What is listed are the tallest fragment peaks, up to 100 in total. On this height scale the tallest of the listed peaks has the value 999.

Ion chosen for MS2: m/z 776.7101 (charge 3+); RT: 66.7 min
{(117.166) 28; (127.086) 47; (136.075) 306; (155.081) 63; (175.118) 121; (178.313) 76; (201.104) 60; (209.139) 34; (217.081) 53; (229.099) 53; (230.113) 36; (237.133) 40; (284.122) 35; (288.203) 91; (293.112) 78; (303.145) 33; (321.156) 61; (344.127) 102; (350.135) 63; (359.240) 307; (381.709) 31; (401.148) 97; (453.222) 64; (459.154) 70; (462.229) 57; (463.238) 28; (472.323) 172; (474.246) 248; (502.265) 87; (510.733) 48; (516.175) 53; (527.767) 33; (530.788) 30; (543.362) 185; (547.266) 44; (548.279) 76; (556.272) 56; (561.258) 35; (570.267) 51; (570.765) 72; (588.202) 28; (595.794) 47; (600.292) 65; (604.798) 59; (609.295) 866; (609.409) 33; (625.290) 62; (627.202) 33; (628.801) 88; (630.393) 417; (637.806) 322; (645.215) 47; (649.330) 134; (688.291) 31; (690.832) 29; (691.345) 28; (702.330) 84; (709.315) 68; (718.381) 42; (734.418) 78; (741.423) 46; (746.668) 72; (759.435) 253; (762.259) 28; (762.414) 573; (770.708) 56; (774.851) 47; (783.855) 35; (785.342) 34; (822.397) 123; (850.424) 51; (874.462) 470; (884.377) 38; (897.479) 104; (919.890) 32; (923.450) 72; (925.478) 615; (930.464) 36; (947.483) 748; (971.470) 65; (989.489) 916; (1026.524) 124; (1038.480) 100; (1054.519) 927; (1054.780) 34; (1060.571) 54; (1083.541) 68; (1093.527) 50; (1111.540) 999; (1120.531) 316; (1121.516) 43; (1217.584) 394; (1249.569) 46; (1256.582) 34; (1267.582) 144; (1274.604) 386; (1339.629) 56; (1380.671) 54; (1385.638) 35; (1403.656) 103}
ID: YRVETLYEGPMDDESAIAIR, high
Mods: none
Molecular formula: C101H158N26O35S
Theoretical neutral mass: 2327.1104 Da
Matched intensity: 79%
Cleavages seen: 16 of 19
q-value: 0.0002
Stretches of unproven order: Y1-E4
Fragment matches: 127.086 (int(GP-CO)), 136.075 (Y immonium), 155.081 (int(GP)), 175.118 (y1), 201.104 (int(PM-CO)), 217.081 (int(ES)), 229.099 (int(PM)), 284.122 (int(EGP)), 288.203 (y2), 293.112 (int(YE)), 303.145 (b2-NH3), 344.127 (int(PMD)), 350.135 (int(YEG)), 359.240 (y3), 381.709 (b6++), 401.148 (int(GPMD)), 459.154 (int(PMDD)), 463.238 (b7++), 472.323 (y4), 527.767 (b8++), 543.362 (y5), 547.266 (b9-H2O++), 548.279 (b4), 556.272 (b9++), 595.794 (b10-H2O++), 600.292 (y11-H2O++), 604.798 (b10++), 609.295 (y11++), 628.801 (y12-H2O++), 630.393 (y6), 637.806 (y12++), 649.330 (b5), 702.330 (y13++), 734.418 (a6), 741.423 (y7-H2O), 759.435 (y7), 762.414 (b6), 770.708 (precursor-H2O+++), 774.851 (y14-H2O++), 783.855 (y14++), 785.342 (b13++), 874.462 (y8), 884.377 (b15-H2O++), 897.479 (a7), 919.890 (b16-H2O++), 925.478 (b7), 971.470 (y9-H2O), 989.489 (y9), 1026.524 (a8), 1054.519 (b8), 1083.541 (a9), 1093.527 (b9-H2O), 1111.540 (b9), 1120.531 (y10), 1217.584 (y11), 1256.582 (y12-H2O), 1274.604 (y12), 1339.629 (b11), 1385.638 (y13-H2O), 1403.656 (y13)

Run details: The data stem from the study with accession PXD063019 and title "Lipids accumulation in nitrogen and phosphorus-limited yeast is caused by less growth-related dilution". The study's record names Yarrowia lipolytica and Rhodotorula toruloides. The sample: strain: IFO0880; material: cells; method: label-free data-dependent acquisition, Orbitrap Fusion Lumos. Protease for the digest: trypsin. Precursor fragmentation: HCD.